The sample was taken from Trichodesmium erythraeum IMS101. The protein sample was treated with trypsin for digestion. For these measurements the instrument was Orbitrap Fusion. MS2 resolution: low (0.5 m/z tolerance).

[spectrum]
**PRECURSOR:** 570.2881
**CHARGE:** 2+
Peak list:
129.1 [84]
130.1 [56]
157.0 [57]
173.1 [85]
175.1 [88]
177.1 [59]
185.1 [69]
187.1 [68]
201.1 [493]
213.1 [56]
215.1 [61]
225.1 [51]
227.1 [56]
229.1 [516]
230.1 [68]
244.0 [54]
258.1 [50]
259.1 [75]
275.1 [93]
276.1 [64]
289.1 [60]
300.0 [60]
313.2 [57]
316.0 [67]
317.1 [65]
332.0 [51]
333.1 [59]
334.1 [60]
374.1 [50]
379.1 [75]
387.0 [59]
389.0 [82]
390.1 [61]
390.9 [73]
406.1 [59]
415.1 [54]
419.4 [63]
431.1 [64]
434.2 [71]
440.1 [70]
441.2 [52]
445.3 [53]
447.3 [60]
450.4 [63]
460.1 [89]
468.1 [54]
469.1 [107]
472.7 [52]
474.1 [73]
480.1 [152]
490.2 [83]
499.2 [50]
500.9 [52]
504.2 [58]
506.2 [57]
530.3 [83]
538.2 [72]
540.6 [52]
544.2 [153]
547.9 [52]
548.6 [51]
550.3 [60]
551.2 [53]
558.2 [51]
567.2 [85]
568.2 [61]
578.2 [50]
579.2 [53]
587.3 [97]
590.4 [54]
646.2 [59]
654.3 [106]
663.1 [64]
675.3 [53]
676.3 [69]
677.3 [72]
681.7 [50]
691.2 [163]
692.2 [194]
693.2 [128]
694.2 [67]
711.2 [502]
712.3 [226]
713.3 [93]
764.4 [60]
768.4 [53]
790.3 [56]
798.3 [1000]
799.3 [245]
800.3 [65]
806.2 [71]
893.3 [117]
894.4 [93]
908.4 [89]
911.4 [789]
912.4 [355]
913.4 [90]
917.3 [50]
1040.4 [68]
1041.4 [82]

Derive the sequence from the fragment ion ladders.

The neutral mass of the precursor (m/z 570.2881, 2+) is 1138.562 Da.

Starting from water plus a proton (19.018), the y series reads from the C-terminus:
y1 175.1: +156.1 = R
y2 276.1: +101.0 = T
y3 333.1: +57.0 = G
y4 480.1: +147.0 = F
y5 567.2: +87.1 = S
y6 654.3: +87.1 = S
y7 711.2: +56.9 = G
y8 798.3: +87.1 = S
y9 911.4: +113.1 = L/I
y10 1040.4: +129.0 = E
Gap from the last y ion to MH+: 99.2 = V

The peptide in the match is VELSGSSFGTR, at 1138.562 Da by calculation. Telling L from I takes more than these masses.

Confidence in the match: 99%
Explained peaks: 157.0 = y1-H2O, 175.1 = y1, 201.1 = a2, 229.1 = b2, 258.1 = y2-H2O, 259.1 = y2-NH3, 275.1 = y5-H2O 2+, 276.1 = y2, 333.1 = y3, 468.1 = b5-H2O, 480.1 = y4, 567.2 = y5, 654.3 = y6, 711.2 = y7, 712.3 = y7 iso1, 798.3 = y8, 799.3 = y8 iso1, 893.3 = y9-H2O, 911.4 = y9, 912.4 = y9 iso1, 1040.4 = y10